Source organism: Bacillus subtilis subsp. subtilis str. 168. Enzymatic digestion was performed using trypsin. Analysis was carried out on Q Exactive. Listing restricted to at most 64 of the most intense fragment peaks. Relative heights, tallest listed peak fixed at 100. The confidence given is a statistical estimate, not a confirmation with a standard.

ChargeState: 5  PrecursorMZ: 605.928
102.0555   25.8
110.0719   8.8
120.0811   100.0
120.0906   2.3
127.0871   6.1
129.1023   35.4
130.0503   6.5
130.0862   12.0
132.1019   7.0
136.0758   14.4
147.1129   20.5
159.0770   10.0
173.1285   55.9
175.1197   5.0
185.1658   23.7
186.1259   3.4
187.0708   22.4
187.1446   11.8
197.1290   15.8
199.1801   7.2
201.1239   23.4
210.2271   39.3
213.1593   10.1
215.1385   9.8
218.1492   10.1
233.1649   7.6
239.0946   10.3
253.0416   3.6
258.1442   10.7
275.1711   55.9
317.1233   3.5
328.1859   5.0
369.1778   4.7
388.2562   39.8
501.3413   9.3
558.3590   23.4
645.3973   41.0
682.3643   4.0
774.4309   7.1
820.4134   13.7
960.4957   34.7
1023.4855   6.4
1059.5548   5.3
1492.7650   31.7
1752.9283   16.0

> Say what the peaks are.
147.1129 = y1, 218.1492 = y2, 275.1711 = y3, 388.2562 = y4, 501.3413 = y5, 558.3590 = y6, 645.3973 = y7, 774.4309 = y8, 960.4957 = y10, 1059.5548 = y11, 213.1593 = b2, 682.3643 = b12^2, 1492.7650 = b13, 820.4134 = b14^2, 1752.9283 = b15, 129.1023 = y1-H2O, 130.0862 = y1-NH3, 201.1239 = y2-NH3, 258.1442 = y3-NH3, 185.1658 = a2, 159.0770 = int(GT), 187.0708 = int(GE), 187.1446 = int(TI-CO), 197.1290 = int(TI-H2O), 215.1385 = int(TI), 102.0555 = E immonium, 110.0719 = H immonium, 120.0811 = F immonium

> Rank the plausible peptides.
VLKEENIEHGTIEFIITVGEESGLIGAK, probability 99%